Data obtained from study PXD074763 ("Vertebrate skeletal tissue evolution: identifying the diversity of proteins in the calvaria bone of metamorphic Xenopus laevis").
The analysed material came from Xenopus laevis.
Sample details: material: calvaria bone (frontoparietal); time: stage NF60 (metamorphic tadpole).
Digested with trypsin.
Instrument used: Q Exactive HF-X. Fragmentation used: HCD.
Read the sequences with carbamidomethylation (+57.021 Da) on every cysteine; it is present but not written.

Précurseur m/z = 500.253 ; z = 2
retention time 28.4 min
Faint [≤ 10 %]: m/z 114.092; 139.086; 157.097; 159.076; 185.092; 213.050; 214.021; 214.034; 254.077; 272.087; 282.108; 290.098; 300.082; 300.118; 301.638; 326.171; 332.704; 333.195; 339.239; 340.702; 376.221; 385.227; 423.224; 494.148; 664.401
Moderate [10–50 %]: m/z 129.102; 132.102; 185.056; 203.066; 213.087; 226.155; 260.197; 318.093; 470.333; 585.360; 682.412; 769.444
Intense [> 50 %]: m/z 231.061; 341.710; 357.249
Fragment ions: {"132.10": "y1", "260.20": "y2", "357.25": "y3", "470.33": "y4", "585.36": "y5", "682.41": "y6", "341.71": "y6^2", "769.44": "y7", "385.23": "y7^2", "231.06": "b2", "318.09": "b3", "114.09": "y1-18", "339.24": "y3-18", "664.40": "y6-18", "332.70": "y6-18^2", "333.20": "y6-17^2", "376.22": "y7-18^2", "213.05": "b2-18", "300.08": "b3-18", "203.07": "a2", "290.10": "a3", "157.10": "internal SP-28", "185.09": "internal SP", "213.09": "internal PD", "226.16": "internal PK", "282.11": "internal DSP-18", "300.12": "internal DSP", "326.17": "internal PDL", "423.22": "internal PDLP"}
Peptide: DDSPDLPKL (very strong)
Share of listed intensity explained: 88%
Bonds covered: 7 of 8
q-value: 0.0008
Protein's organism: Bos taurus
Measured neutral mass: 998.491 Da
Specificity: one end was not made by the enzyme
Order not fixed by the main ion series: none